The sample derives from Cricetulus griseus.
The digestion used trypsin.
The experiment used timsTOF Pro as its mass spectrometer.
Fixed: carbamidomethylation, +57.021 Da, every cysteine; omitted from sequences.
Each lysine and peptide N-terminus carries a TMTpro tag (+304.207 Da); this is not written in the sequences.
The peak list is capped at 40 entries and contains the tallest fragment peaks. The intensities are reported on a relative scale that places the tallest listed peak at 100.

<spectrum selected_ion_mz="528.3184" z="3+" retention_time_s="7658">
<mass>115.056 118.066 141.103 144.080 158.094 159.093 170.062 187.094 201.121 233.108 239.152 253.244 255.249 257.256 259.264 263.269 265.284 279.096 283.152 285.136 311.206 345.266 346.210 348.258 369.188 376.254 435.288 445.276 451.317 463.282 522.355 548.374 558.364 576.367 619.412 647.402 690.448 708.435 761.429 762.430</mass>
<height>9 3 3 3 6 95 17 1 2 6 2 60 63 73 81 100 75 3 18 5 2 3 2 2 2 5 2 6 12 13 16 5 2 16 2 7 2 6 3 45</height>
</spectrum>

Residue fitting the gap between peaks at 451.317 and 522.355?
The interval measures 71.038 and matches alanine (A), residue mass 71.037.

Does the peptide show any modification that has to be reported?
No.

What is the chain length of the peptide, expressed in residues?
9 residues.

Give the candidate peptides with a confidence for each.
ASLADIWAK, probability 0.99

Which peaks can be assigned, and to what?
immonium W	159.09
y3-NH3 2+	346.21
a1	348.26
b1	376.25
a2	435.29
b2-H2O	445.28
y1	451.32
b2	463.28
y2	522.36
a3	548.37
b3	576.37
a4	619.41
b4	647.40
y3	708.44
b5	762.43

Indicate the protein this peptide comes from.
7-dehydrocholesterol reductase (Dhcr7, A0A9J7JLT9), residues 108 to 116.